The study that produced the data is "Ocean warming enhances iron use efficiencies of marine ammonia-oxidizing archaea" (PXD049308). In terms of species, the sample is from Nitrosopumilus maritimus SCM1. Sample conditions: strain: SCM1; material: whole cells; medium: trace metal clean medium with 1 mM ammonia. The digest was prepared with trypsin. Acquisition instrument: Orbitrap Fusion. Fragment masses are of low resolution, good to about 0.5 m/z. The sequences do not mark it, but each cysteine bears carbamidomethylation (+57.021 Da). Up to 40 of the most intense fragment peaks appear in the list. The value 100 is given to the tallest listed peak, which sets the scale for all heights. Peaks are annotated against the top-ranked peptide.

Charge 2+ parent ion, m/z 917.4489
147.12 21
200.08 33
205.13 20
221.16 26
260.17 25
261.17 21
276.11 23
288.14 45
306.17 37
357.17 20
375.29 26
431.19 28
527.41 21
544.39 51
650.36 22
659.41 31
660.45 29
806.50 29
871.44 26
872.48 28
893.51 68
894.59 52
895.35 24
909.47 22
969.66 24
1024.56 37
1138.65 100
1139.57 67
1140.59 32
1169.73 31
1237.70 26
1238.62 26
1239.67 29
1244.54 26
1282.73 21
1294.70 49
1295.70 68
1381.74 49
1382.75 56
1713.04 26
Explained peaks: 147.12 = y1 +K; 260.17 = y2 +I; 544.39 = y5 +GVQ; 659.41 = y6 +D; 806.50 = y7 +F; 893.51 = y8 +S; 1024.56 = y9 +M; 1138.65 = y10 +N; 1237.70 = y11 +V; 1294.70 = y12 +G; 1381.74 = y13 +S; 205.13 = b2 +FG; 306.17 = b3 +T; 527.41 = y5-NH3; 288.14 = b3-H2O; 1139.57 = y10 M+1
Plausible peptides:
  FGTFSGVNMSFDGVQIK [near certain]
Modified residues: none
Precursor error: +3.6 ppm
Bonds covered: 13 of 16
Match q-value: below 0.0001
Protein's organism: Nitrosopumilus maritimus